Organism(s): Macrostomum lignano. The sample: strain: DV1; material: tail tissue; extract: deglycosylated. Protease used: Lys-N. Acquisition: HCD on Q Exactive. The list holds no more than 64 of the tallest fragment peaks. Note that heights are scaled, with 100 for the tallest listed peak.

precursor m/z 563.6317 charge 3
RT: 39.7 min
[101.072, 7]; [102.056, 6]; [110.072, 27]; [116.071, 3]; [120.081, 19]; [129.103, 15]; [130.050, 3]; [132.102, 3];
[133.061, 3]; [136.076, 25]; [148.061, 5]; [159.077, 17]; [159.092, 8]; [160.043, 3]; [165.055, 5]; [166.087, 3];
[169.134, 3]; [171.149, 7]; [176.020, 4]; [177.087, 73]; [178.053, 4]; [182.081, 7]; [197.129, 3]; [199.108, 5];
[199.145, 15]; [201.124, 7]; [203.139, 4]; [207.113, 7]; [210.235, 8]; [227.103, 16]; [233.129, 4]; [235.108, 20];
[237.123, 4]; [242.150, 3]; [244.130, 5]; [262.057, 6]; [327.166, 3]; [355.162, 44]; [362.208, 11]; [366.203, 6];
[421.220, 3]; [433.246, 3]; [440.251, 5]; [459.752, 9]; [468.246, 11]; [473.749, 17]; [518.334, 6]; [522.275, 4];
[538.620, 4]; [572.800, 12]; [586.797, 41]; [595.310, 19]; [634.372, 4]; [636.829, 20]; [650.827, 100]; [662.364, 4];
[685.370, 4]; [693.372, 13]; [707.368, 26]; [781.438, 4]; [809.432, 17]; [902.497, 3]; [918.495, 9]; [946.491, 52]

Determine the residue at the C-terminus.
That is glycine (G).

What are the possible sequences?
1. TYRQLFHPEQLVTG	0.99

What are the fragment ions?
101.07,Q immonium
102.06,E immonium
110.07,H immonium
120.08,F immonium
136.08,Y immonium
159.08,y2-H2O
177.09,y2
199.11,internal PE-CO
201.12,internal VT
227.10,internal PE
237.12,a2
242.15,internal QL
355.16,internal PEQ
421.22,b3
468.25,internal PEQL
473.75,b7++
522.28,b8++
586.80,b9++
634.37,a5
650.83,b10++
662.36,b5
707.37,b11++
781.44,a6
809.43,b6
918.50,a7
946.49,b7

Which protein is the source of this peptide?
Tubulin_C domain-containing protein (A0A1I8HG67), residues 80 to 93; the same sequence is also encoded elsewhere (other genes: 6).

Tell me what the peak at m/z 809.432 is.
At m/z 809.432 the ion is b6, which denotes the first 6 residues (TYRQLF), charge 1+.

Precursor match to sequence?
The theoretical m/z is 563.6300, which gives an error of +3.0 ppm.

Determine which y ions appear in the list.
y2.